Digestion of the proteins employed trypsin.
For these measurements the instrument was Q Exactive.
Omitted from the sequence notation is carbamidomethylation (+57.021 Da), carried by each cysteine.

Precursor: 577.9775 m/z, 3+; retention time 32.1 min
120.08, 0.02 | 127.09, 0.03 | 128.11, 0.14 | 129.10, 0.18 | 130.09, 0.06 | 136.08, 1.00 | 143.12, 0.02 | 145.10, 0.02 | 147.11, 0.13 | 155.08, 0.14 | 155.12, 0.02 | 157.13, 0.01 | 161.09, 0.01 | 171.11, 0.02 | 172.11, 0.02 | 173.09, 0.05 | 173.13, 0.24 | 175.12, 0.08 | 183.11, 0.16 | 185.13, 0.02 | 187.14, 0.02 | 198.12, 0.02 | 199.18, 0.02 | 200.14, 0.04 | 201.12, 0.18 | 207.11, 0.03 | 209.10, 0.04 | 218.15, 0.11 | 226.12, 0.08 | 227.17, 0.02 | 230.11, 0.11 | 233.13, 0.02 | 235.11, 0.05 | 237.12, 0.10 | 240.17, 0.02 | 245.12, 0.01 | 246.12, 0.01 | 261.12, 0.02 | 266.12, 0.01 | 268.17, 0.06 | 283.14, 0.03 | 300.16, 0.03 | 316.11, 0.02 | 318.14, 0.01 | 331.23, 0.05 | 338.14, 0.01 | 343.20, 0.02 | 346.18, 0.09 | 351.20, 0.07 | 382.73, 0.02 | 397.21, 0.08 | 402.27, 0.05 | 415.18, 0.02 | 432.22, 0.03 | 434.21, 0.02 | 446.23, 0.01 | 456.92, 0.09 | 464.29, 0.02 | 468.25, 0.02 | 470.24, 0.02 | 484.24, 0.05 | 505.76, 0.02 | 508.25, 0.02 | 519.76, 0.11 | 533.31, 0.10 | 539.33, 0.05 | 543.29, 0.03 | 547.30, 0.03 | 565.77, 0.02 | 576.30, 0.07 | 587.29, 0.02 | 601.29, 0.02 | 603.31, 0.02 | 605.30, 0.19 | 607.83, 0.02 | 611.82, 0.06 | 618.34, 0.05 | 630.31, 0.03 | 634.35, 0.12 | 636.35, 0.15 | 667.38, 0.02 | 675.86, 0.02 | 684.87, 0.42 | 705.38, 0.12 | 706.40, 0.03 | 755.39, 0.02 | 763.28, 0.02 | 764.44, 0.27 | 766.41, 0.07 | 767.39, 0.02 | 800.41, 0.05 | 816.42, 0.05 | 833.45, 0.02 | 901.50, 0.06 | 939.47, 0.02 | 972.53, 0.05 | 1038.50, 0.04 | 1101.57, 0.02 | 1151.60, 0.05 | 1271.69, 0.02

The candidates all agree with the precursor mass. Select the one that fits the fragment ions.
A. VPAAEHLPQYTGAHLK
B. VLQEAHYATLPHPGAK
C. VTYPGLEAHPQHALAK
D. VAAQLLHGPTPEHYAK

C, that is, VTYPGLEAHPQHALAK. b and y ion matches: 4 for A, 2 for B, 17 for C and 4 for D.

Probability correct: 0.99
Matched peaks:
| m/z | ion |
|---|---|
| 127.09 | internal-PG-28 |
| 129.10 | y1-18 |
| 130.09 | y1-17 |
| 136.08 | Imm-Y |
| 143.12 | internal-GL-28 |
| 147.11 | y1 |
| 155.08 | internal-PG |
| 157.13 | internal-AL-28 |
| 171.11 | internal-GL |
| 173.13 | a2 |
| 183.11 | b2-18 |
| 185.13 | internal-AL |
| 198.12 | internal-PQ-28 |
| 200.14 | y2-18 |
| 201.12 | b2 |
| 209.10 | internal-AH |
| 218.15 | y2 |
| 226.12 | internal-PQ |
| 233.13 | internal-YP-28 |
| 261.12 | internal-YP |
| 268.17 | internal-PGL |
| 300.16 | internal-GLE |
| 318.14 | internal-YPG |
| 331.23 | y3 |
| 338.14 | internal-EAH |
| 346.18 | b3-18 |
| 382.73 | y7^2+ |
| 397.21 | internal-PGLE |
| 402.27 | y4 |
| 434.21 | internal-AHPQ |
| 456.92 | y13^3+ |
| 468.25 | internal-PGLEA |
| 539.33 | y5 |
| 547.30 | internal-PQHAL |
| 605.30 | internal-PGLEAH |
| 607.83 | y11^2+ |
| 618.34 | internal-PQHALA |
| 636.35 | y12^2+ |
| 667.38 | y6 |
| 675.86 | y13-18^2+ |
| 684.87 | y13^2+ |
| 764.44 | y7 |
| 766.41 | y14^2+ |
| 901.50 | y8 |
| 972.53 | y9 |
| 1101.57 | y10 |
| 1271.69 | y12 |